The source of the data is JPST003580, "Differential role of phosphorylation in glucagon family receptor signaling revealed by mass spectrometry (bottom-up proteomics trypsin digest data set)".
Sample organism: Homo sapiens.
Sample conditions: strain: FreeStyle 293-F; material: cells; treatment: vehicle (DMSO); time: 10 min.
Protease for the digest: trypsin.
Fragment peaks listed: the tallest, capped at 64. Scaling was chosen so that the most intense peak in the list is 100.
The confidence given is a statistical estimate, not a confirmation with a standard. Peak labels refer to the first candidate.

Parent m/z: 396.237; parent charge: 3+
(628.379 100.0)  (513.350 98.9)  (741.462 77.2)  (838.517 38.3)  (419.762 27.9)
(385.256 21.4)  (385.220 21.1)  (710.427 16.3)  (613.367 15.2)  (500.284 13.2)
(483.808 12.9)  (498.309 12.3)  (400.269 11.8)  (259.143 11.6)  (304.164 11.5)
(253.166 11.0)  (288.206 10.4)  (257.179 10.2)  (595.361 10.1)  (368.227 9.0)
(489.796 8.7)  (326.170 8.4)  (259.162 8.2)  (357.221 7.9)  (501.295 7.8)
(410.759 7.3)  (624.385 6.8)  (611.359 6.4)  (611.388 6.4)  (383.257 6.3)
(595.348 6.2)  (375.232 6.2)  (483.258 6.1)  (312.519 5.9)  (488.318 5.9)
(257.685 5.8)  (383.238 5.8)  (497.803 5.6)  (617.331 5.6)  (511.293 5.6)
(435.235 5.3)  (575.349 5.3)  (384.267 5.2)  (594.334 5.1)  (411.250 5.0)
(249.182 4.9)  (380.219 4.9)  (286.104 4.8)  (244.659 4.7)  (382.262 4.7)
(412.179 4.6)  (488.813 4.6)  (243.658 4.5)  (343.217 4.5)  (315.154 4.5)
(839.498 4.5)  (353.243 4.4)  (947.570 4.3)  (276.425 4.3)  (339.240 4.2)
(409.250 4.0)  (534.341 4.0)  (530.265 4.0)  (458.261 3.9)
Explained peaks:
mz,ion
400.269,y3
513.350,y4
257.179,y4(2+)
628.379,y5
741.462,y6
838.517,y7
419.762,y7(2+)
483.808,y8(2+)
383.238,y3-NH3
611.359,y5-NH3
410.759,y7-H2O(2+)
411.250,y7-NH3(2+)
385.220,b6-H2O(2+)
326.170,int. PLD
339.240,int. KPL
595.361,int. PLDLR
Match: (+57.02)-YKPLDLRPK (confidence 75%)
Precursor neutral mass: 1185.689 Da